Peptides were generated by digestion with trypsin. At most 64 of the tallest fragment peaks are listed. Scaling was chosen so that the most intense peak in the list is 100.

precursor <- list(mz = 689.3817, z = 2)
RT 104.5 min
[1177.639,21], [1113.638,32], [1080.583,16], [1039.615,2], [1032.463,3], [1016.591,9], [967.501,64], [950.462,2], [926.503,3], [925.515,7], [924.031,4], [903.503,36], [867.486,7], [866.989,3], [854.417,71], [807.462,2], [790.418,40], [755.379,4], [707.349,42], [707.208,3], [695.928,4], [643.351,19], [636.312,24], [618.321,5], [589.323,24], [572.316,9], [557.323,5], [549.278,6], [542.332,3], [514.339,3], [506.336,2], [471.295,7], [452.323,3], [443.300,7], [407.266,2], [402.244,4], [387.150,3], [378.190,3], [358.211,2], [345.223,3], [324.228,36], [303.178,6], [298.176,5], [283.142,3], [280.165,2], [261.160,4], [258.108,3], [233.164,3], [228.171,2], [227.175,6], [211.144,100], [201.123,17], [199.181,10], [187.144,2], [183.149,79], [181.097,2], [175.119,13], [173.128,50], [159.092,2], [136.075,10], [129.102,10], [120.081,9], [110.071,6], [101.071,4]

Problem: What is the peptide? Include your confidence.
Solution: TVPLLFASM[+15.9949]VQR - very strong

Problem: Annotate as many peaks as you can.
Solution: 101.071 imm Q; 120.081 imm F; 173.128 a2; 175.119 y1; 183.149 PL-CO internal; 199.181 LL-CO internal; 201.123 b2; 211.144 PL internal; 227.175 LL internal; 233.164 LF-CO internal; 261.160 LF internal; 280.165 b3-H2O; 298.176 b3; 303.178 y2; 324.228 PLL internal; 402.244 y3; 471.295 PLLF internal; 506.336 b5-H2O; 542.332 PLLFA internal; 549.278 y4; 557.323 y10-CH4SO 2+; 572.316 y5-CH4SO; 589.323 y10 2+; 636.312 y5; 643.351 y6-CH4SO; 707.349 y6; 790.418 y7-CH4SO; 854.417 y7; 903.503 y8-CH4SO; 967.501 y8; 1016.591 y9-CH4SO; 1080.583 y9; 1113.638 y10-CH4SO; 1177.639 y10